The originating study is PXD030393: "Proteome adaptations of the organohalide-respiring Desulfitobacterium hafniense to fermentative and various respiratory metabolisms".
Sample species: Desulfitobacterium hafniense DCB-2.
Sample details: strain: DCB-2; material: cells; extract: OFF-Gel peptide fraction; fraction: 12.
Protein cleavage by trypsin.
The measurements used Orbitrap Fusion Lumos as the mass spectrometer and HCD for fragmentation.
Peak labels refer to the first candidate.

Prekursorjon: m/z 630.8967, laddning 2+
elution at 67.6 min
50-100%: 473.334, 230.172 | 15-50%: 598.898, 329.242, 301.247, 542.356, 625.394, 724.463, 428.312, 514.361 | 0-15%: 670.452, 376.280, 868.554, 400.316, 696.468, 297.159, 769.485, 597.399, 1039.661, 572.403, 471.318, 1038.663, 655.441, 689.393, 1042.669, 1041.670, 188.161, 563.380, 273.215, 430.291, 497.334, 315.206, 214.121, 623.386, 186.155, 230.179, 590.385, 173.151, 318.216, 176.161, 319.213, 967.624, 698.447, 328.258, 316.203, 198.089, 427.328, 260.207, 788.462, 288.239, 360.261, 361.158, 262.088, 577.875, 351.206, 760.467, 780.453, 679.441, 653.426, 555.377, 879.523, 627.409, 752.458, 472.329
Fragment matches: 376.280 y1 +K[+229.1629], 473.334 y2 +P, 572.403 y3 +V, 329.242 b1 +[+229.1629]-V, 428.312 b2 +V, 542.356 b3 +N, 689.393 b4 +M[+15.9949], 788.462 b5 +V, 555.377 y3-NH3, 655.441 y4-CH4SO, 769.485 y5-CH4SO, 868.554 y6-CH4SO, 625.394 b4-CH4SO, 724.463 b5-CH4SO, 301.247 a1, 400.316 a2, 514.361 a3, 760.467 a5, 598.898 precursor-CH4SO^2+, 214.121 int(VN), 262.088 int(NM[+15.9949]), 361.158 int(VNM[+15.9949]), 230.172 cleaved tag
Sequence: [+229.1629]-VVNM[+15.9949]VPK[+229.1629], probability 99%
Formula: C51[13C]8H103N11[15N]2O14S; Theoretical neutral mass: 1259.7677 Da; Precursor mass error: +8.8 ppm; Cleavages seen: 6 of 6; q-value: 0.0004; Source protein: Band 7 protein (Dhaf_0815, B8FWZ2); Stretches of unproven order: none